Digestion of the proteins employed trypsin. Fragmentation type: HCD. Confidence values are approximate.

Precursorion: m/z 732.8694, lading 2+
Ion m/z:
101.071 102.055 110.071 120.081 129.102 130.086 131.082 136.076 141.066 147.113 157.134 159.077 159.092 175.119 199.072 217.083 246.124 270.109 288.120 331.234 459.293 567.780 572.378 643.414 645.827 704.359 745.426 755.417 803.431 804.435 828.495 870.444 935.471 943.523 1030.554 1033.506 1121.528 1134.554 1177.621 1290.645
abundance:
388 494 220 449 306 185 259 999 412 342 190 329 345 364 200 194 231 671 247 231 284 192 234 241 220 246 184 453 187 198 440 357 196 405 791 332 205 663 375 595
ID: ASEFSDGQALQALK 0.99
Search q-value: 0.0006
Peptide ends: one end was not made by the enzyme
Assigned peaks:
mz,ion
101.071,Imm-Q
102.055,Imm-E
120.081,Imm-F
129.102,y1-H2O
130.086,y1-NH3
131.082,a2
141.066,b2-H2O
147.113,y1
159.077,b2
199.072,SE-H2O internal
217.083,SE internal
270.109,b3-H2O
288.120,b3
331.234,y3
459.293,y4
572.378,y5
643.414,y6
828.495,y8
943.523,y9
1030.554,y10
1177.621,y11